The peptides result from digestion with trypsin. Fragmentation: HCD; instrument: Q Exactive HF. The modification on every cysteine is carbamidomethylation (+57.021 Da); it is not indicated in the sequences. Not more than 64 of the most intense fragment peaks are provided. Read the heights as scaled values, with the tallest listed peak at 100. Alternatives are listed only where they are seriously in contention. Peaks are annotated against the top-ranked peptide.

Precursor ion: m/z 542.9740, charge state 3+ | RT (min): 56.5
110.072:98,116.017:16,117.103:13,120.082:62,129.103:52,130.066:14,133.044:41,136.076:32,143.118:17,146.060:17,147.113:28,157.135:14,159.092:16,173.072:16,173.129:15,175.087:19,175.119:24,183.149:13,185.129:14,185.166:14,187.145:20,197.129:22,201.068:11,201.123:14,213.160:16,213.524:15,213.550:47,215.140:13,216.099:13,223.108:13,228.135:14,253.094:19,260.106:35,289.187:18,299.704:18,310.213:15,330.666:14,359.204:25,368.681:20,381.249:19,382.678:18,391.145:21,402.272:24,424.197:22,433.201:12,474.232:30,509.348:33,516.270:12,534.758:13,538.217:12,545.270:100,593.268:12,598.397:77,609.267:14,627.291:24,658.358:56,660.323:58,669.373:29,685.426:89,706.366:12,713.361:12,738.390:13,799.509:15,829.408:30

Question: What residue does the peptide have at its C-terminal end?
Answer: Lysine (K)

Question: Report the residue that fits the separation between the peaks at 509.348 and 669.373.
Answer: That is a gap of 160.025, so it matches cysteine (C) with carbamidomethylation (residue mass 160.031).

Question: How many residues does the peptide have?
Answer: 15 amino acid residues.

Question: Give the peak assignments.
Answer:
ion	m/z
y7+	685.426
y6+	598.397
y1-H2O+	129.103
Imm-C(cam)	133.044
b5+	509.348
b7+	829.408
b6+	669.373
y1+	147.113
y4+	402.272
int(PIGL)	381.249
y6++	299.704
y3+	289.187
int(PVL)	310.213
y2-NH3+	201.123

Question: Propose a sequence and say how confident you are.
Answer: KPIGLCCISPVLAAK
Match confidence: 99%